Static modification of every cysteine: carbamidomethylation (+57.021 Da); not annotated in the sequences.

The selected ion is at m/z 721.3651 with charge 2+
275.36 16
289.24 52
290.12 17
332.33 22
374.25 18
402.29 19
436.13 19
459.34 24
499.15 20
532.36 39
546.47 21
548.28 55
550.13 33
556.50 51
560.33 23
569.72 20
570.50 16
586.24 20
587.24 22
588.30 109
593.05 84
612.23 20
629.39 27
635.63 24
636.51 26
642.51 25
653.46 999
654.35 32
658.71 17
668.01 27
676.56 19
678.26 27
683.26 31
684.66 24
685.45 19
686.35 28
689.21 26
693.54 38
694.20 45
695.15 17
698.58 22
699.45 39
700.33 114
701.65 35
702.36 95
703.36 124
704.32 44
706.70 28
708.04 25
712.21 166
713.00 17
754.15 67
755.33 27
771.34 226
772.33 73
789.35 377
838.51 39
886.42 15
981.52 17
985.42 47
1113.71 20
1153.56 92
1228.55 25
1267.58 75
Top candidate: ASVAQM(+15.99)NAPPGLNR
How sure: near certain, 99%
Formula: C59H100N20O20S
Share of listed intensity explained: 63%
Bond coverage: 10 of 13
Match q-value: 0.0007
Precursor neutral mass: 1440.716 Da
Peptide ends: one end was not made by the enzyme
Residues the ladder does not order: A1-S2, A4-Q5, N7-A8
Peak assignments: 289.24 y_2 | 402.29 y_3 | 459.34 y_4 | 556.50 y_5 | 587.24 b_6-NH3 | 593.05 y_11^2 | 636.51 y_6-NH3 | 642.51 y_12^2 | 653.46 y_6 | 654.35 y_6+i | 700.33 b_7-H2O | 712.21 precursor-H2O^2 | 771.34 b_8-H2O | 789.35 b_8 | 838.51 y_8 | 886.42 b_9 | 985.42 y_9 | 1153.56 b_12 | 1267.58 b_13

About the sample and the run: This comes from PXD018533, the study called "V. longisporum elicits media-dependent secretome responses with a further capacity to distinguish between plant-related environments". The origin of the sample is Verticillium longisporum. Experimental condition: strain: Vl43; material: culture supernatant (exoproteome); medium: simulated xylem medium; time: 4 days in test medium after 4 days pre-culture. enzyme=trypsin. Instrument used: LTQ Orbitrap Velos. Fragmentation used: CID. Expect fragment mass errors of up to 0.5 m/z.